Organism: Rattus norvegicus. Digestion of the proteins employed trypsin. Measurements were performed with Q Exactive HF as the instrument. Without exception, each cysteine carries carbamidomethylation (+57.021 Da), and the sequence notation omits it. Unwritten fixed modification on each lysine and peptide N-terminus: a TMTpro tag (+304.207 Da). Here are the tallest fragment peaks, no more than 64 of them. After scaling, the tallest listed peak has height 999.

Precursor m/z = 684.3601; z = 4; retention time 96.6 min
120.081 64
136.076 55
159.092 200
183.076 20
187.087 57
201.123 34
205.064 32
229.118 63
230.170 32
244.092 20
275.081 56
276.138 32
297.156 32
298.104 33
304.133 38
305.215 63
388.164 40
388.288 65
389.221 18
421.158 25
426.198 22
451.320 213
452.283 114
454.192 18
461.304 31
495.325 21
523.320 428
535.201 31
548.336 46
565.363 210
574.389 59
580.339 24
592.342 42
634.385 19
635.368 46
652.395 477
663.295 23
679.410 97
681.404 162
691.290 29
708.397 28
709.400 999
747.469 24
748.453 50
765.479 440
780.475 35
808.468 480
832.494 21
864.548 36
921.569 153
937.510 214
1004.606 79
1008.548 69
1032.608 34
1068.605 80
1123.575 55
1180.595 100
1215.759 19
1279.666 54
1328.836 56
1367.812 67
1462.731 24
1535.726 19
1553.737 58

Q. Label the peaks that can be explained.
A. [(120.081, "Imm-F"), (159.092, "Imm-W"), (201.123, "LS internal"), (205.064, "M[+15.9949]G internal"), (229.118, "VE internal"), (244.092, "ADG internal"), (275.081, "NC internal"), (304.133, "M[+15.9949]GV internal"), (305.215, "intact tag"), (388.164, "NCI internal"), (421.158, "CIM[+15.9949] internal"), (451.320, "y1"), (452.283, "b1"), (495.325, "a2"), (523.320, "b2"), (535.201, "NCIM[+15.9949] internal"), (548.336, "y2-NH3"), (565.363, "y2"), (634.385, "y3-H2O"), (635.368, "y3-NH3"), (652.395, "y3"), (681.404, "a3"), (709.400, "b3"), (747.469, "y4-H2O"), (748.453, "y4-NH3"), (765.479, "y4"), (780.475, "a4"), (808.468, "b4"), (864.548, "y5"), (921.569, "y6"), (937.510, "b5"), (1004.606, "y7-CH4SO"), (1008.548, "b6"), (1068.605, "y7"), (1123.575, "b7"), (1180.595, "b8"), (1279.666, "b9"), (1535.726, "b11-H2O"), (1553.737, "b11")]

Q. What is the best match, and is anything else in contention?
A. FAWVEADGVNCIM[+15.9949]GVLSNK
Probability correct: 99%
Other contenders: none close